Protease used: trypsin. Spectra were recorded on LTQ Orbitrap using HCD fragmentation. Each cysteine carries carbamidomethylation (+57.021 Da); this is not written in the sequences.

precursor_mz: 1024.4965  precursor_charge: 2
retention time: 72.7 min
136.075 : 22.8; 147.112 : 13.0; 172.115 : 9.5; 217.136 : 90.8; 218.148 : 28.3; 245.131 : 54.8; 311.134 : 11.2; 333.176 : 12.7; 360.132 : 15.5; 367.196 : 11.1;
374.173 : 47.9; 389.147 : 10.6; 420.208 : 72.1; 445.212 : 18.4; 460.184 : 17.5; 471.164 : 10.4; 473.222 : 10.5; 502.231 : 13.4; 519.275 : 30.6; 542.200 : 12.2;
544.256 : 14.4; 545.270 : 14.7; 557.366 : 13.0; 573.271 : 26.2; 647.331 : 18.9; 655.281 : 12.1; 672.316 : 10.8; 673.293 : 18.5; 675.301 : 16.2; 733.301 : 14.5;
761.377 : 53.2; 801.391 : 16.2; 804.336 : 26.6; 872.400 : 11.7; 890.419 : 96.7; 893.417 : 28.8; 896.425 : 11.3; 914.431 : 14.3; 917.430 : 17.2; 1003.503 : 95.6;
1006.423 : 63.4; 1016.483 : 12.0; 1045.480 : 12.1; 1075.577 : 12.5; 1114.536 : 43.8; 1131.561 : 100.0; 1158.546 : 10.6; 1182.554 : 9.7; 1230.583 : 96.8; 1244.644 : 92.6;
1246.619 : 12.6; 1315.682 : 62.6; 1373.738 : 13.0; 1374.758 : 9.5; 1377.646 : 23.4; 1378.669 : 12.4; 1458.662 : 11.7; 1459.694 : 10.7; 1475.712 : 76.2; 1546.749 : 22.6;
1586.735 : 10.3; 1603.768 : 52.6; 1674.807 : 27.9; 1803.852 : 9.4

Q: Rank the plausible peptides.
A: MIEAGACAIQIENQVSDAK [99%]

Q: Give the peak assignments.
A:
147.112	y1
217.136	a2
218.148	y2
245.131	b2
333.176	y3
360.132	int. AGAC
374.173	b3
420.208	y4
445.212	b4
502.231	b5
519.275	y5
545.270	a6
573.271	b6
647.331	y6
733.301	b7
761.377	y7
804.336	b8
890.419	y8
893.417	y17-H2O++
1003.503	y9
1045.480	b10
1114.536	y10-NH3
1131.561	y10
1244.644	y11
1315.682	y12
1475.712	y13
1546.749	y14
1586.735	y15-NH3
1603.768	y15
1674.807	y16
1803.852	y17

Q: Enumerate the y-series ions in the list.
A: y1, y2, y3, y4, y5, y6, y7, y8, y9, y10, y11, y12, y13, y14, y15, y16 and y17.